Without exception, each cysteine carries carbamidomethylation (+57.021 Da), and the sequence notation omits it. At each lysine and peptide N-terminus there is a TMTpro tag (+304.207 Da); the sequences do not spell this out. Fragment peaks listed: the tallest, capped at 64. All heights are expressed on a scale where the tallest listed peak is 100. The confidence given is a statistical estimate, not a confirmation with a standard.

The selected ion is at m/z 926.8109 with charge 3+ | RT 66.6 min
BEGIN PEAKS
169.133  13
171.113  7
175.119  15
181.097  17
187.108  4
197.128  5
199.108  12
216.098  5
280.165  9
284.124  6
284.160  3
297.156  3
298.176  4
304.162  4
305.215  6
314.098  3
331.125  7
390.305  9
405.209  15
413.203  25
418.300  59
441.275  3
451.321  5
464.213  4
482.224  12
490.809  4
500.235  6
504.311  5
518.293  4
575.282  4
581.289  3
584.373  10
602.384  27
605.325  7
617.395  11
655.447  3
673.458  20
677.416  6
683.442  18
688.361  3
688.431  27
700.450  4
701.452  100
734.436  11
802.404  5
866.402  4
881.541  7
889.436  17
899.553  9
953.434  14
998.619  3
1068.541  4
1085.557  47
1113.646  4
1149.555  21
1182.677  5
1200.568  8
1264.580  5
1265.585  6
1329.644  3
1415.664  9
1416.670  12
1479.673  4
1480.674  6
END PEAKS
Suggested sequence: LPSVPTVDSVSQDPVSNM(+15.99)SITER
Est. probability: 0.99
Formula: C111[13C]7H197N29[15N]2O43S
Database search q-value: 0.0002
Organism: Homo sapiens
Precursor neutral mass: 2777.411 Da
Stretches of unproven order: P2-S3, P5-T6, S9-V10, S11-Q12, P14-V15, N17-M18
Explained peaks: 175.119 -> y1, 304.162 -> y2, 405.209 -> y3, 518.293 -> y4, 605.325 -> y5, 866.402 -> y7, 953.434 -> y8, 1149.555 -> y10, 575.282 -> y10++, 1264.580 -> y11, 1479.673 -> y13, 418.300 -> b1, 602.384 -> b3, 701.452 -> b4, 899.553 -> b6, 998.619 -> b7, 1113.646 -> b8, 688.361 -> y6-CH4SO, 802.404 -> y7-CH4SO, 889.436 -> y8-CH4SO, 1085.557 -> y10-CH4SO, 584.373 -> b3-H2O, 683.442 -> b4-H2O, 881.541 -> b6-H2O, 1182.677 -> b9-H2O, 390.305 -> a1, 673.458 -> a4, 169.133 -> internal VP-CO, 171.113 -> internal PT-CO, 181.097 -> internal PT-H2O, 187.108 -> internal SV, 197.128 -> internal VP, 199.108 -> internal PT, 216.098 -> internal SQ, 280.165 -> internal VPT-H2O, 284.160 -> internal PSV, 298.176 -> internal VPT, 331.125 -> internal SQD, 413.203 -> internal PTVD, 500.235 -> internal PTVDS, 305.215 -> cleaved tag, 1265.585 -> y11 isotope, 1480.674 -> y13 isotope

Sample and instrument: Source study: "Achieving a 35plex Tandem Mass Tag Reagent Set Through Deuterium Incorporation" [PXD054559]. Sample species: Homo sapiens. Recorded for this sample: material: cells. Proteolysis: trypsin. Fragmentation mode: HCD.